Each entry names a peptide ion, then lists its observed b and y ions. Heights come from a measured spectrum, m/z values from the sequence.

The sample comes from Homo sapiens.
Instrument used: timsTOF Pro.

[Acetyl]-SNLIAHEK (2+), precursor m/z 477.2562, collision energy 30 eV
276.155	100	y2
357.177	89	b3
484.251	73	y4
597.336	41	y5
710.420	79	y6

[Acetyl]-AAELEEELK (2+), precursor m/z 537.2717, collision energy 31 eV
314.135	100	b3
389.239	71	y3
427.219	48	b4
518.282	63	y4
647.325	37	y5
685.304	15	b6
760.409	59	y6
814.346	65	b7
960.488	45	y8

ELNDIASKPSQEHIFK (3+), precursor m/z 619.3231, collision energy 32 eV
528.272	69	b10^2
544.324	35	y4
557.306	53	y9^2
636.341	65	y11^2
673.367	33	y5
692.883	100	y12^2
750.396	57	y13^2
807.418	69	y14^2
871.452	25	b8
888.457	47	y7
968.505	50	b9
985.510	55	y8

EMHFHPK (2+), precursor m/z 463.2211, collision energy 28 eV
244.166	54	y2
381.224	74	y3
398.149	66	b3
528.293	100	y4
545.218	91	b4
665.352	62	y5
682.277	55	b5